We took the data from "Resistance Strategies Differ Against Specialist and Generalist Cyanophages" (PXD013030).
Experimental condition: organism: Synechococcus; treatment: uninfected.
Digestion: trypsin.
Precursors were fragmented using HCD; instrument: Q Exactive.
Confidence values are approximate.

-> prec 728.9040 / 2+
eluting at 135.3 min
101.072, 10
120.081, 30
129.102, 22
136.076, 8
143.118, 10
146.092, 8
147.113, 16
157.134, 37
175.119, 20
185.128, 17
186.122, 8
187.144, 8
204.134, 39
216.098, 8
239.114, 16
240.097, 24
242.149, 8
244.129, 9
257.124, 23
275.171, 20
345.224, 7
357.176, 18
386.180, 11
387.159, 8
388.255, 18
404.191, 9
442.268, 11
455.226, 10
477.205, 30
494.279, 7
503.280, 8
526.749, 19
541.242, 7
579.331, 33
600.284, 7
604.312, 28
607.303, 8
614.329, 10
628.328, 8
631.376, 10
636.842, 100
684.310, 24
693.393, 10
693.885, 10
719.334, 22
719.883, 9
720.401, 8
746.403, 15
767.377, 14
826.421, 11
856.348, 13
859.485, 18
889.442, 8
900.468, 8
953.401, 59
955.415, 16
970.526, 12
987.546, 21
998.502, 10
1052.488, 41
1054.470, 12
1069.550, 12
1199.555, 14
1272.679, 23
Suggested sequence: ALN[+0.9840]GIQLDKDLAGK, probability 99%
Calculated mass: 1455.7933 Da
Bond coverage: 12 of 13
Measured neutral mass: 1455.793 Da
Residues whose order the peaks leave open: A1-L2
Identified fragments: 147.113 = y1 +K, 204.134 = y2 +G, 275.171 = y3 +A, 388.255 = y4 +L, 503.280 = y5 +D, 631.376 = y6 +K, 746.403 = y7 +D, 859.485 = y8 +L, 987.546 = y9 +Q, 494.279 = y9++, 579.331 = y11++ +GI, 1272.679 = y12 +N[+0.9840], 636.842 = y12++, 185.128 = b2 +AL, 357.176 = b4 +N[+0.9840]G, 1069.550 = b10, 129.102 = y1-H2O, 186.122 = y2-H2O, 970.526 = y9-NH3, 628.328 = y12-NH3++, 157.134 = a2, 242.149 = internal IQ, 244.129 = internal DK, 101.072 = Q immonium